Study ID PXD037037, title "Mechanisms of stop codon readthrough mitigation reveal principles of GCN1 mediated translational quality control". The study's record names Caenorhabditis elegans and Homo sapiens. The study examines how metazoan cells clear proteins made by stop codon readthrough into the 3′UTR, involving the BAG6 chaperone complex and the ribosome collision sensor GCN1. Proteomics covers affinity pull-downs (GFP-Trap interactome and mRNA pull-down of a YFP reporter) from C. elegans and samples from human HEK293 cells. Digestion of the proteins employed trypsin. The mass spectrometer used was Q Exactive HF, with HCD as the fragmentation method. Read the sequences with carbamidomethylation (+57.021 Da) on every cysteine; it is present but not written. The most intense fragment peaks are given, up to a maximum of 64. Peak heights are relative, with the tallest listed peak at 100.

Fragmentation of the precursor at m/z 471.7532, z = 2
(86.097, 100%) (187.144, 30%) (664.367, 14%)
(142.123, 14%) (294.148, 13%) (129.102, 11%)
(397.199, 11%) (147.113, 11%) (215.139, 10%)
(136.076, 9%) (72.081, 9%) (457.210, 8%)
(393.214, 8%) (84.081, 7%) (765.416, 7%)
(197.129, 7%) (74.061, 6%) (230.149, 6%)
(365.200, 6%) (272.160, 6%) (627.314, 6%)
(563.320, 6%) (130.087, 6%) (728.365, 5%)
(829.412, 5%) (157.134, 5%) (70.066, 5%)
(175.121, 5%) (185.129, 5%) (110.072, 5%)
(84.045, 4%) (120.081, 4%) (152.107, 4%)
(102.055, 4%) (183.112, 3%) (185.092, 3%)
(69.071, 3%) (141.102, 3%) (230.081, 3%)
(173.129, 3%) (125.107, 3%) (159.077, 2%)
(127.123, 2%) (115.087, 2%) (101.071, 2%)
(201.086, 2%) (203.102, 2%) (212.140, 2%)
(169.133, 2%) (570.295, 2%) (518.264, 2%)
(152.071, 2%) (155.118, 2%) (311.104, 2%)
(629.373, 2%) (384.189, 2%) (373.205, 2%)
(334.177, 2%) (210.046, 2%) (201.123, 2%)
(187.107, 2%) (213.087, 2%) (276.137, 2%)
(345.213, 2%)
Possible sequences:
1. ITTGLYM(+15.99)K - 99%
Mass error: +2.8 ppm
Explained intensity: 70%
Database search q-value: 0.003
Protein: CUB_2 domain-containing protein (B0024.4, Q17420)
Organism: Caenorhabditis elegans
Stretches of unproven order: none
Interpreted peaks: imm L/I 86.097, a2 187.144, y6-CH4SO 664.367, y2 294.148, y1-H2O 129.102, y1 147.113, b2 215.139, imm Y 136.076, y3 457.210, y3-CH4SO 393.214, imm K-NH3 84.081, y7-CH4SO 765.416, b2-H2O 197.129, imm T 74.061, y2-CH4SO 230.149, int(TGL) 272.160, y5 627.314, y5-CH4SO 563.320, y1-NH3 130.087, y6 728.365, y7 829.412, int(TT-H2O) 185.092, int(TG) 159.077, int(TT) 203.102, y4 570.295, int(YM(+15.99)) 311.104, b4 373.205, int(GLY) 334.177, y2-H2O 276.137, a4 345.213